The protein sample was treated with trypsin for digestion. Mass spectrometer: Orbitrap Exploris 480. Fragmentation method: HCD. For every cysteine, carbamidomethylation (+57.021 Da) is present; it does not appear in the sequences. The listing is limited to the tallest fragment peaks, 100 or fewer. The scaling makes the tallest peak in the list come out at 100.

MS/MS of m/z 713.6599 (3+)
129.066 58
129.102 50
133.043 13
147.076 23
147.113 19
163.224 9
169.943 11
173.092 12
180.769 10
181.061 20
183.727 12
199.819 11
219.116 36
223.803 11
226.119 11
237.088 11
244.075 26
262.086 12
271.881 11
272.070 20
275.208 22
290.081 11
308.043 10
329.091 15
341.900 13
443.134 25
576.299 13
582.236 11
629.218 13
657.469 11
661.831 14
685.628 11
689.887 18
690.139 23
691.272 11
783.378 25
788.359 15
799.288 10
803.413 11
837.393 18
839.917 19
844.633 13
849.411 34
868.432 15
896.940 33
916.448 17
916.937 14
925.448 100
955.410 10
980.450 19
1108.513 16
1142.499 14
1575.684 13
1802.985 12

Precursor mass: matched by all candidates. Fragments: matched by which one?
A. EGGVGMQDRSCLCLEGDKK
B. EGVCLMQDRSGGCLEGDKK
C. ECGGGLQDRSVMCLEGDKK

Option: C; peptide: ECGGGLQDRSVMCLEGDKK. Number of matched b and y ions: 4 for A, 4 for B and 12 for C.

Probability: 99%
Interpreted peaks: 925.448 y17²⁺ | 129.102 y1-H2O | 849.411 y7 | 896.940 y16²⁺ | 783.378 y13²⁺ | 443.134 b5-H2O | 275.208 y2 | 272.070 b2-H2O | 147.113 y1 | 839.917 y14²⁺ | 980.450 y8 | 916.448 y17-H2O²⁺ | 868.432 y15²⁺ | 329.091 b3-H2O | 661.831 y11²⁺ | 1142.499 b11-NH3 | 916.937 y17-NH3²⁺ | 133.043 imm C(cam) | 576.299 y5 | 262.086 a2 | 290.081 b2 | 955.410 b9-H2O